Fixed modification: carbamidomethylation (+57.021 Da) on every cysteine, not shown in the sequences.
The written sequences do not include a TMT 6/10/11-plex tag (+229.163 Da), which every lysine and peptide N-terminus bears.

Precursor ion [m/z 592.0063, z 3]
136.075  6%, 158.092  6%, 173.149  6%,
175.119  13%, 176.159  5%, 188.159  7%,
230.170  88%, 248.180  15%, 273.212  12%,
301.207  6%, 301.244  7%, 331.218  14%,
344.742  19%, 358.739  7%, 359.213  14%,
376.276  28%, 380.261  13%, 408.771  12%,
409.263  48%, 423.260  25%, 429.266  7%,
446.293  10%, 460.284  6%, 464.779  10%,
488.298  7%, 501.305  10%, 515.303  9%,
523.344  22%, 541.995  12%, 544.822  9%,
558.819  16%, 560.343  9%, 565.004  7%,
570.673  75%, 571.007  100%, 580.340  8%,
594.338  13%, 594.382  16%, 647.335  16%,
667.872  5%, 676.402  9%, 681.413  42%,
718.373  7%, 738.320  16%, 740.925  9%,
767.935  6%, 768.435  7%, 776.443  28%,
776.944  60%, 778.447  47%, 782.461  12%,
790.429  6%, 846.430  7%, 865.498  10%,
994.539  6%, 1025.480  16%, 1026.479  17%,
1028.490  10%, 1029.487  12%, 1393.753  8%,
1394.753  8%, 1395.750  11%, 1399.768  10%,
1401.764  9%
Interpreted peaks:
376.276  y1 +K
523.344  y2 +F
594.382  y3 +A
681.413  y4 +S
782.461  y5 +T
359.213  b1 +E
358.739  b2 2+ +K
423.260  b3 2+ +E
865.498  y6-CH4SO
994.539  y7-CH4SO
331.218  a1
570.673  precursor-CH4SO 3+
230.170  whole tag
571.007  precursor-CH4SO 3+ 13C
Peptide: EKEM[Oxidation]TSAFK (prob. 99%)
Chemical formula: C70[13C]12H135N14[15N]3O23S | Explained intensity: 42% | Bond coverage: 8 of 8 | Organism: Rattus norvegicus | Observed mass: 1772.997 Da | Residues the ladder does not order: none

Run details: Sample: Rattus norvegicus. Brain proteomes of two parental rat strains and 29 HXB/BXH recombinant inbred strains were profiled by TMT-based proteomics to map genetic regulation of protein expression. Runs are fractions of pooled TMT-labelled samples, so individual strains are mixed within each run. Conditions of this sample: material: whole brain. Proteins were cut into peptides with trypsin. The peptide ions were fragmented by HCD; the mass spectrometer was Orbitrap Fusion.